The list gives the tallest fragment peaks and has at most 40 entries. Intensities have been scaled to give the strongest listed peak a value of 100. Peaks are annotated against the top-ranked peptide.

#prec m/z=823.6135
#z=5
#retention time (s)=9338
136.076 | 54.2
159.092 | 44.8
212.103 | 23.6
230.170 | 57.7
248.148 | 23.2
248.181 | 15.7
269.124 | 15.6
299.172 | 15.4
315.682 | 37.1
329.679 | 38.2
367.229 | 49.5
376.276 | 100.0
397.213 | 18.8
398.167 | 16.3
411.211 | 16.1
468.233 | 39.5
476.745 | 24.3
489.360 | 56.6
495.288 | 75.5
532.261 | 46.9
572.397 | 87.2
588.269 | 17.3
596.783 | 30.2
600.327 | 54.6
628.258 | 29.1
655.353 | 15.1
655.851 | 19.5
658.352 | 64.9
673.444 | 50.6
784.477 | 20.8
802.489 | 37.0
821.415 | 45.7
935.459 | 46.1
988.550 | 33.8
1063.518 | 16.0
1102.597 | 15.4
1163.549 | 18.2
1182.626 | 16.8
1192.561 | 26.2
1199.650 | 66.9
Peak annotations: 136.076 = imm Y; 159.092 = imm W; 212.103 = int PN; 230.170 = tag ion; 248.148 = b2++; 269.124 = int PNG; 299.172 = int QGL; 329.679 = b3++; 367.229 = b1; 376.276 = y1; 398.167 = int PNGE; 411.211 = b4++; 468.233 = b5++; 489.360 = y2; 495.288 = b2; 532.261 = b6++; 572.397 = y3-H2O; 588.269 = b7-NH3++; 596.783 = b7++; 658.352 = b3; 673.444 = y4-CH4SO; 802.489 = y5-CH4SO; 821.415 = b4; 935.459 = b5; 988.550 = y7-CH4SO; 1063.518 = b6; 1102.597 = y8-CH4SO; 1163.549 = b15++; 1192.561 = b7; 1199.650 = y9-CH4SO
Peptide candidates:
1. (tmt)-HQYYNQEWTLWDRFEVQGLQPNGEEM(ox)TLK(tmt) - highly likely, 90%
Mass error: +5.2 ppm; Share of listed intensity explained: 83%; Backbone bonds with an ion: 10 of 28; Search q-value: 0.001; Protein's organism: Homo sapiens

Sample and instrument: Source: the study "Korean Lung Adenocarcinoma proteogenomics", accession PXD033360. Organism of origin: Homo sapiens. Sample details: material: lung tissue; clinical group: never-smoker lung adenocarcinoma without EGFR or ALK alteration; extract: tryptic peptides, high-pH reversed-phase fraction, global proteome; fraction: 19. The digestion used trypsin. Peptides were fragmented with HCD and the spectra were recorded on Q Exactive.